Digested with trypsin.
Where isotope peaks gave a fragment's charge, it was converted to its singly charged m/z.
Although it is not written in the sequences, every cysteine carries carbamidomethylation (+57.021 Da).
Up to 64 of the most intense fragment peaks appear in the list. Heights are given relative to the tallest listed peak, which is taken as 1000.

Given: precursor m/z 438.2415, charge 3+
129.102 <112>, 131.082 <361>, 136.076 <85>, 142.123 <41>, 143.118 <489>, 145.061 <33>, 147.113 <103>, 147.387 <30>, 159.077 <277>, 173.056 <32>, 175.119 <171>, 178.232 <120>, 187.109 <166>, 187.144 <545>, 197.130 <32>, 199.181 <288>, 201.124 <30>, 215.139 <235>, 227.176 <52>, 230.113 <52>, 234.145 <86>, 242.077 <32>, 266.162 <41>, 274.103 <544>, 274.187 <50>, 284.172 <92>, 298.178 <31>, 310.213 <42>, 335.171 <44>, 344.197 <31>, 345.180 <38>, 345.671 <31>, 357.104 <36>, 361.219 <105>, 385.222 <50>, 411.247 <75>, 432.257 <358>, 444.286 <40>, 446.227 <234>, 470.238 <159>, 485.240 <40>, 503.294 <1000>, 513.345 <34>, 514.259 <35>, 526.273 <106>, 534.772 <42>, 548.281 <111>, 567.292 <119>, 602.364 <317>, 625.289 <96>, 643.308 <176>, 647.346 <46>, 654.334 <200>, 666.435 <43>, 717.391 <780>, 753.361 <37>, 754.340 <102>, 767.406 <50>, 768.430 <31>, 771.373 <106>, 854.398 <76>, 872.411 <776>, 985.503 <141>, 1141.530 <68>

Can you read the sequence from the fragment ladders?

A neutral mass of 1311.703 Da follows from the precursor at m/z 438.2415 with charge 3+.

y ladder from the C-terminus, baseline water + proton = 19.018:
y1 147.113: +128.095 = K
y2 284.172: +137.059 = H
y3 385.222: +101.050 = T
y4 514.259: +129.037 = E
y5 643.308: +129.049 = E
y6 771.373: +128.065 = Q
y7 872.411: +101.038 = T
y8 985.503: +113.092 = L/I
Final y -> MH+: 327.21 = an open gap

That gives <gap 327.21>LTQEETHK; these steps do not settle the rest. Leu and Ile weigh the same, so both are written L.

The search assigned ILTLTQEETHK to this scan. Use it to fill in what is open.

The gap of 327.21 is ILT, calculated 327.216.
Total: 1311.703 Da calculated, 1311.703 Da from the precursor.

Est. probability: 0.99
Assigned peaks:
  129.102 y1-H2O
  147.113 y1
  199.181 a2
  227.176 b2
  266.162 y2-H2O
  284.172 y2
  310.213 b3-H2O
  385.222 y3
  514.259 y4
  534.772 y9-H2O²⁺
  625.289 y5-H2O
  643.308 y5
  753.361 y6-H2O
  754.340 y6-NH3
  771.373 y6
  854.398 y7-H2O
  872.411 y7
  985.503 y8